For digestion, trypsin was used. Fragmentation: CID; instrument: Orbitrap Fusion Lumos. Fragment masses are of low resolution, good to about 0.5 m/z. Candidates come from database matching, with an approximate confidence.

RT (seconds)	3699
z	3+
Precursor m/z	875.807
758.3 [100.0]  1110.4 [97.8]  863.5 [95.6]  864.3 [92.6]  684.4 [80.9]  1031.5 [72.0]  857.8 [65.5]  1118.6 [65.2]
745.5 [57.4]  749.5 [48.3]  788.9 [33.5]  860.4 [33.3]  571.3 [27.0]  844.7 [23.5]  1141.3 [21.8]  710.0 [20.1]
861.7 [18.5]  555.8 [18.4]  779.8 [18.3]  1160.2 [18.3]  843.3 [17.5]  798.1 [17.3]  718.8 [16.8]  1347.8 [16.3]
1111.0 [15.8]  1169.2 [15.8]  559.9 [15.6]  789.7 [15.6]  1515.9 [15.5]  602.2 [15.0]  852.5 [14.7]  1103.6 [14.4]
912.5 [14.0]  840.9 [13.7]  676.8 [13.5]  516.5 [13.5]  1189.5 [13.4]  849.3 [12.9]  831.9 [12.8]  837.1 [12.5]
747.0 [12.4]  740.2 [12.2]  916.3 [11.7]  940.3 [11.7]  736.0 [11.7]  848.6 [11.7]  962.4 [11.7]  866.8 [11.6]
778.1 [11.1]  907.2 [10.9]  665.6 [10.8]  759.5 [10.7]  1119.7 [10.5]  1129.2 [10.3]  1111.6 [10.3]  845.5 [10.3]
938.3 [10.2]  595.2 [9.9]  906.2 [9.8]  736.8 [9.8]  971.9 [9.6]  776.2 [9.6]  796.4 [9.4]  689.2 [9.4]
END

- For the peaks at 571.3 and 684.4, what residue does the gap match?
  It works out to 113.1, which fits leucine or isoleucine (L/I) (residue mass 113.1).

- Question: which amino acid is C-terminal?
  R, that is, arginine.

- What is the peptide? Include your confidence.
  [+229.1629]-DLILPNGGTPAGTASPASSSSLLNR, near certain

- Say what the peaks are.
  516.5 (y10 2+); 559.9 (y11 2+); 571.3 (b3); 595.2 (y12 2+); 602.2 (y5); 684.4 (b4); 710.0 (y15 2+ or b13-H2O 2+); 718.8 (b13 2+); 745.5 (b14-H2O 2+); 749.5 (y16-H2O 2+); 758.3 (y16 2+); 776.2 (y7); 788.9 (b15-H2O 2+); 798.1 (b15 2+); 863.5 (y8); 971.9 (y21 2+); 1031.5 (y10); 1103.6 (b22-H2O 2+); 1118.6 (y11); 1119.7 (y11 iso1); 1141.3 (y24 2+); 1160.2 (b23-H2O 2+); 1169.2 (b23 2+); 1189.5 (y12); 1347.8 (y14); 1515.9 (y16)

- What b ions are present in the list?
  b3, b4, b13, b15 and b23.

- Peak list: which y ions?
  y5, y7, y8, y10, y11, y12, y14, y16, y21 and y24.

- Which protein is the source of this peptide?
  Sorting nexin-30 (Snx30, Q8CE50), residues 53 to 77.

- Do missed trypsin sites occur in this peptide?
  None.